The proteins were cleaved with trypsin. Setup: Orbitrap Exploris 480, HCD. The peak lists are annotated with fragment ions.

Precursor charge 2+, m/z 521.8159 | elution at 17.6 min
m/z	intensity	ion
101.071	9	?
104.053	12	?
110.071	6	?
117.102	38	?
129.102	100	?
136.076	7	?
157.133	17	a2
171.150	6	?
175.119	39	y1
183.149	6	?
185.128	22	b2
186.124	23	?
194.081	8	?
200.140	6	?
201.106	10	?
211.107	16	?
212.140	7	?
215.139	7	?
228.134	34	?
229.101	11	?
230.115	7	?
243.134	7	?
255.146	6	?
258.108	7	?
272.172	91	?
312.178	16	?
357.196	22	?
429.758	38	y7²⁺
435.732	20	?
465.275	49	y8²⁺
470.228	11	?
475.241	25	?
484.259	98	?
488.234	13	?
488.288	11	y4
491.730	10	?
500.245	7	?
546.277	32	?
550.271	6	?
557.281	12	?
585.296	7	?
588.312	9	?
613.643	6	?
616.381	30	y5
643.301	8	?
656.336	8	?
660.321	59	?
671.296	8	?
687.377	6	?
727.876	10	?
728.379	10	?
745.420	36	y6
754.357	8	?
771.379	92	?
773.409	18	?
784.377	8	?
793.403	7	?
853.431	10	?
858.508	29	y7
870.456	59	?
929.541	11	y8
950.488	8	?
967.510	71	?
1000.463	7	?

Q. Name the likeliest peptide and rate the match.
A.
#1 LALEKEIAR	99%
Another precursor seems to contribute: VQESGKPMKMPPLNAYHR, charge 4, m/z 521.52; its peaks: b2 228.134, y2 312.178, y3 475.241, y4 546.277, y5 660.321, y6 773.409, y7 870.456, y8 967.510